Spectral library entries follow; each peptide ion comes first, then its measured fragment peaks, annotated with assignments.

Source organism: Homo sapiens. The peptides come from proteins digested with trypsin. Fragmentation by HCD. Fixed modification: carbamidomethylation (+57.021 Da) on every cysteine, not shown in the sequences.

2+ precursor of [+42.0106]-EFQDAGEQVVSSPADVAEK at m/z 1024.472
<peaks>
productMz=101.071; relInt=9; assignment=Imm-Q
productMz=144.065; relInt=3; assignment=a(1)
productMz=147.113; relInt=6; assignment=y(1)
productMz=187.070; relInt=5; assignment=int(DA)
productMz=244.092; relInt=11; assignment=int(QD)
productMz=255.112; relInt=19
productMz=273.122; relInt=18
productMz=276.154; relInt=6; assignment=y(2)
productMz=283.107; relInt=31
productMz=291.133; relInt=25; assignment=a(2)
productMz=301.117; relInt=23; assignment=b(2)-H2O
productMz=315.129; relInt=12; assignment=int(QDA)
productMz=318.143; relInt=5
productMz=319.126; relInt=13; assignment=b(2)
productMz=336.154; relInt=6
productMz=347.192; relInt=27; assignment=y(3)
productMz=411.164; relInt=9
productMz=429.175; relInt=16; assignment=b(3)-H2O
productMz=446.259; relInt=15; assignment=y(4)
productMz=447.186; relInt=20; assignment=b(3)
productMz=485.230; relInt=4
productMz=501.192; relInt=11
productMz=513.276; relInt=3
productMz=526.190; relInt=14
productMz=527.177; relInt=5
productMz=544.203; relInt=19; assignment=b(4)-H2O
productMz=561.288; relInt=8; assignment=y(5)
productMz=562.213; relInt=38; assignment=b(4)
productMz=583.271; relInt=7; assignment=int(PADVAE)
productMz=597.226; relInt=4
productMz=615.238; relInt=20; assignment=b(5)-H2O
productMz=633.249; relInt=24; assignment=b(5)
productMz=656.318; relInt=3
productMz=672.262; relInt=13; assignment=b(6)-H2O
productMz=690.268; relInt=19; assignment=b(6)
productMz=729.376; relInt=71; assignment=y(7)
productMz=801.296; relInt=8; assignment=b(7)-H2O
productMz=816.405; relInt=38; assignment=y(8)
productMz=819.312; relInt=20; assignment=b(7)
productMz=836.342; relInt=6
productMz=856.402; relInt=3; assignment=y(17)-H2O^2
productMz=885.444; relInt=3
productMz=903.438; relInt=100; assignment=y(9)
productMz=929.347; relInt=7
productMz=930.363; relInt=4
productMz=947.370; relInt=14; assignment=b(8)
productMz=984.497; relInt=3; assignment=y(10)-H2O
productMz=1002.507; relInt=95; assignment=y(10)
productMz=1006.443; relInt=4
productMz=1028.423; relInt=10; assignment=b(9)-H2O
productMz=1046.439; relInt=32; assignment=b(9)
productMz=1101.577; relInt=42; assignment=y(11)
productMz=1174.552; relInt=4
productMz=1211.614; relInt=5; assignment=y(12)-H2O
productMz=1212.607; relInt=9; assignment=y(12)-NH3
productMz=1213.582; relInt=4
productMz=1229.632; relInt=33; assignment=y(12)
productMz=1358.684; relInt=16; assignment=y(13)
productMz=1397.699; relInt=4
productMz=1398.671; relInt=5; assignment=y(14)-NH3
productMz=1415.694; relInt=59; assignment=y(14)
productMz=1486.726; relInt=18; assignment=y(15)
productMz=1601.760; relInt=24; assignment=y(16)
productMz=1729.814; relInt=5; assignment=y(17)
</peaks>
Estimated confidence: 99%

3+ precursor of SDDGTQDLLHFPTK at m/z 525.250
<peaks>
productMz=110.072; relInt=7; assignment=Imm-H
productMz=115.051; relInt=36
productMz=120.081; relInt=11; assignment=Imm-F
productMz=129.102; relInt=17; assignment=y(1)-H2O
productMz=130.086; relInt=9; assignment=y(1)-NH3
productMz=131.081; relInt=16
productMz=136.076; relInt=22
productMz=147.113; relInt=17; assignment=y(1)
productMz=157.061; relInt=100
productMz=173.129; relInt=4
productMz=175.071; relInt=52; assignment=a(2)
productMz=175.119; relInt=4
productMz=197.128; relInt=8
productMz=199.181; relInt=6
productMz=201.123; relInt=16; assignment=int(DL-CO)
productMz=203.066; relInt=91; assignment=b(2)
productMz=207.113; relInt=12
productMz=215.140; relInt=8
productMz=229.118; relInt=7; assignment=int(DL)
productMz=233.129; relInt=3
productMz=233.165; relInt=3
productMz=235.107; relInt=6
productMz=244.092; relInt=6; assignment=int(QD)
productMz=248.159; relInt=4; assignment=y(2)
productMz=256.093; relInt=7
productMz=263.138; relInt=4
productMz=279.134; relInt=25
productMz=300.083; relInt=6; assignment=b(3)-H2O
productMz=318.093; relInt=19; assignment=b(3)
productMz=327.201; relInt=6; assignment=y(3)-H2O
productMz=331.064; relInt=6
productMz=345.213; relInt=54; assignment=y(3)
productMz=350.982; relInt=3
productMz=380.934; relInt=7
productMz=398.219; relInt=4; assignment=int(LHF)
productMz=403.236; relInt=12
productMz=464.939; relInt=10
productMz=474.273; relInt=3; assignment=y(4)-H2O
productMz=482.950; relInt=3
productMz=492.281; relInt=42; assignment=y(4)
productMz=541.285; relInt=6; assignment=y(9)-NH3^2
productMz=541.792; relInt=6; assignment=y(9)-NH3^2 M+1
productMz=587.357; relInt=8
productMz=602.335; relInt=17
productMz=611.325; relInt=3; assignment=y(5)-H2O
productMz=619.832; relInt=8; assignment=y(11)-H2O^2
productMz=628.835; relInt=11; assignment=y(11)^2
productMz=629.338; relInt=38; assignment=y(5)
productMz=677.347; relInt=7; assignment=y(12)-H2O^2
productMz=677.844; relInt=10; assignment=y(12)-H2O^2 M+1
productMz=686.347; relInt=19; assignment=y(12)^2
productMz=735.352; relInt=3; assignment=y(13)-NH3^2
productMz=742.426; relInt=14; assignment=y(6)
productMz=744.359; relInt=8
productMz=787.354; relInt=6
productMz=816.462; relInt=16
productMz=821.449; relInt=15
productMz=855.511; relInt=14; assignment=y(7)
productMz=856.503; relInt=3
productMz=880.407; relInt=9
productMz=970.543; relInt=16; assignment=y(8)
productMz=971.534; relInt=7
productMz=1027.478; relInt=10
productMz=1081.563; relInt=3; assignment=y(9)-NH3
</peaks>
Estimated confidence: 90%

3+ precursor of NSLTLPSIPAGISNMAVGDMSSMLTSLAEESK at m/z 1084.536
<peaks>
productMz=120.081; relInt=12
productMz=129.103; relInt=12; assignment=y(1)-H2O
productMz=130.087; relInt=12; assignment=y(1)-NH3
productMz=147.113; relInt=30; assignment=y(1)
productMz=197.129; relInt=13; assignment=int(LT-H2O)
productMz=201.124; relInt=28; assignment=int(SL)
productMz=202.082; relInt=30; assignment=b(2)
productMz=215.139; relInt=28; assignment=int(LT)
productMz=234.145; relInt=56; assignment=y(2)
productMz=297.156; relInt=10; assignment=b(3)-H2O
productMz=315.166; relInt=46; assignment=b(3)
productMz=372.187; relInt=11; assignment=int(GISN)
productMz=380.195; relInt=15
productMz=381.173; relInt=9
productMz=398.202; relInt=99; assignment=b(4)-H2O
productMz=416.218; relInt=56; assignment=b(4)
productMz=466.266; relInt=11; assignment=int(PSIPA)
productMz=492.232; relInt=34; assignment=y(4)
productMz=493.277; relInt=38
productMz=511.288; relInt=90; assignment=b(5)-H2O
productMz=512.285; relInt=35
productMz=529.297; relInt=45; assignment=b(5)
productMz=540.277; relInt=12; assignment=int(PAGISN)
productMz=563.269; relInt=61; assignment=y(5)
productMz=571.286; relInt=34
productMz=642.317; relInt=14
productMz=671.319; relInt=13
productMz=676.351; relInt=49; assignment=y(6)
productMz=695.374; relInt=14; assignment=b(7)-H2O
productMz=725.323; relInt=13
productMz=742.363; relInt=15
productMz=763.383; relInt=84; assignment=y(7)
productMz=771.358; relInt=10
productMz=790.446; relInt=36
productMz=796.384; relInt=10
productMz=808.461; relInt=64; assignment=b(8)-H2O
productMz=826.460; relInt=14; assignment=b(8)
productMz=841.420; relInt=37
productMz=864.431; relInt=100; assignment=y(8)
productMz=913.403; relInt=9
productMz=968.496; relInt=10
productMz=977.512; relInt=65; assignment=y(9)
productMz=1013.467; relInt=37
productMz=1014.485; relInt=14
productMz=1022.489; relInt=11
productMz=1039.515; relInt=17
productMz=1108.556; relInt=28; assignment=y(10)
productMz=1138.582; relInt=28
productMz=1195.589; relInt=56; assignment=y(11)
productMz=1196.573; relInt=31
productMz=1213.554; relInt=39; assignment=y(24)^2
productMz=1214.071; relInt=62
productMz=1214.548; relInt=40
productMz=1282.599; relInt=43
productMz=1310.630; relInt=13
productMz=1362.138; relInt=17; assignment=y(27)^2
productMz=1398.677; relInt=26
productMz=1399.676; relInt=28
productMz=1413.642; relInt=13
productMz=1530.690; relInt=14
productMz=1585.708; relInt=54; assignment=y(15)
productMz=1586.680; relInt=35
productMz=1684.764; relInt=14; assignment=y(16)
productMz=1755.811; relInt=17; assignment=y(17)
</peaks>
Estimated confidence: 99%